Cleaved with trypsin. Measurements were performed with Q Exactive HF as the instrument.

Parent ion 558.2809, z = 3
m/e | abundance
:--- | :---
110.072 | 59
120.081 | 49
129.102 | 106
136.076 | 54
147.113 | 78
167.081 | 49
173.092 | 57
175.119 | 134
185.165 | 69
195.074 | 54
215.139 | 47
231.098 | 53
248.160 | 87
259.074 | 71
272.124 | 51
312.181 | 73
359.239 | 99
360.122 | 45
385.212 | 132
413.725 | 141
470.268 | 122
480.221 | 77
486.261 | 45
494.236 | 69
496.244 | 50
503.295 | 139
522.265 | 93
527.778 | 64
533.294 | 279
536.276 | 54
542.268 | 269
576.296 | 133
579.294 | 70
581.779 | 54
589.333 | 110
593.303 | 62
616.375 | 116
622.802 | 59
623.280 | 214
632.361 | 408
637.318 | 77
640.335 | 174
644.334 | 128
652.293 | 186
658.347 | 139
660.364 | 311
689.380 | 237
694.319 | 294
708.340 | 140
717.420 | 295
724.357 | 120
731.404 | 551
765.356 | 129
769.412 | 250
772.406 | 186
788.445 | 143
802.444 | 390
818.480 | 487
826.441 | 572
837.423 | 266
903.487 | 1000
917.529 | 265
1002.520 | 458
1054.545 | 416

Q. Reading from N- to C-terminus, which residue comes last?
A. Lysine, symbol K.

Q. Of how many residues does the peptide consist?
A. 15 residues in total.

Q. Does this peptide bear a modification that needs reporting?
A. Yes. To be listed: oxidation on M2.

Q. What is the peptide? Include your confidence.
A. QM(ox)TELDIGHVGEVTK
Match probability: 99%

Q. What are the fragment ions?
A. 110.072 -> Imm-H, 129.102 -> y1-18, 147.113 -> y1, 248.160 -> y2, 259.074 -> b2-17, 360.122 -> b3-17, 385.212 -> y7^2+, 413.725 -> y8^2+, 470.268 -> y9^2+, 527.778 -> y10^2+, 533.294 -> y5, 632.361 -> y6, 640.335 -> y12-17^2+, 769.412 -> y7, 826.441 -> y8, 1054.545 -> y10

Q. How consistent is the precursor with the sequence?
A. Referenced to the computed m/z of 558.2785, the error is +4.2 ppm.

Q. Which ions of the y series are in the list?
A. y1, y2, y5, y6, y7, y8, y9 and y10.

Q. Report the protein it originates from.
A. acetylglutamate kinase (A6XGV3, Polytomella parva), residues 179 to 193.

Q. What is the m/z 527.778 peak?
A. m/z 527.778, ion y10^2+, the last 10 residues (DIGHVGEVTK), charge 2+.